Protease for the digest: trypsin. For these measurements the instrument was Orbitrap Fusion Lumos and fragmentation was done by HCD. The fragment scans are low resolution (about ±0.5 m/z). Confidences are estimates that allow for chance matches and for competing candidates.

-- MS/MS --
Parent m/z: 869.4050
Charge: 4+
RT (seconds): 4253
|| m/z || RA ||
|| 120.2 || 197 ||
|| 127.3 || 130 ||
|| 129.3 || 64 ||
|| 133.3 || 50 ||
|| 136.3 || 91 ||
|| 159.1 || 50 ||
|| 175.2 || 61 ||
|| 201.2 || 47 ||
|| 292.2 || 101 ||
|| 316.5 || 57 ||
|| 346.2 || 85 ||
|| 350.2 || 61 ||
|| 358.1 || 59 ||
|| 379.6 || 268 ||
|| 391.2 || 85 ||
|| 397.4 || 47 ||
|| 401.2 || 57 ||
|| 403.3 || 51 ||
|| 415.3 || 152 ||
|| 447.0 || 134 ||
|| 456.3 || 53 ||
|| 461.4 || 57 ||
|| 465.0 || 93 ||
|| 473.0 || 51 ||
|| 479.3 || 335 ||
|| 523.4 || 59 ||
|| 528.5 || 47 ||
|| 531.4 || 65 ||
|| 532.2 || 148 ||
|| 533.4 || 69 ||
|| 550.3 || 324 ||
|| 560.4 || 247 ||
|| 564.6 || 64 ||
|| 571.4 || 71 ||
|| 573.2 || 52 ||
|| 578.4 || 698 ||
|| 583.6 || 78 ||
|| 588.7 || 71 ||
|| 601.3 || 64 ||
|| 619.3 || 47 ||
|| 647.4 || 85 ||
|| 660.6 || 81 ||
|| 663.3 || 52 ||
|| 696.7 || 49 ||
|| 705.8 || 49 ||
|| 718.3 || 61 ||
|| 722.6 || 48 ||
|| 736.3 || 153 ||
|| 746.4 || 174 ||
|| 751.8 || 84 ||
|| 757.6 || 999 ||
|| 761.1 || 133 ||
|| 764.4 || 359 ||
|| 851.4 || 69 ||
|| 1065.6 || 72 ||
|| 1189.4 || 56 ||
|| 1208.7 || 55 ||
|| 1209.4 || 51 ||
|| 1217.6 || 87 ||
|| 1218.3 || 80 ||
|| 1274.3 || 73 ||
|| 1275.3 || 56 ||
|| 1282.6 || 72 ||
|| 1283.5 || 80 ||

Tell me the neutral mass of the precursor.
That works out to 3473.591 Da: (m/z − 1.00728) × 4.

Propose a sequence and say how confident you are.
{"EGSSHNWQHITDQIGMFC(cam)FTGLK(carb)PEQVER": "90%"}

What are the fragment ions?
120.2 [imm(F)], 175.2 [y(1)], 379.6 [y(6)++], 403.3 [y(3)], 465.0 [y(7)++], 531.4 [y(4)], 532.2 [b(9)++], 757.6 [y(6)], 761.1 [b(13)++], 1217.6 [b(21)++], 1274.3 [b(22)++]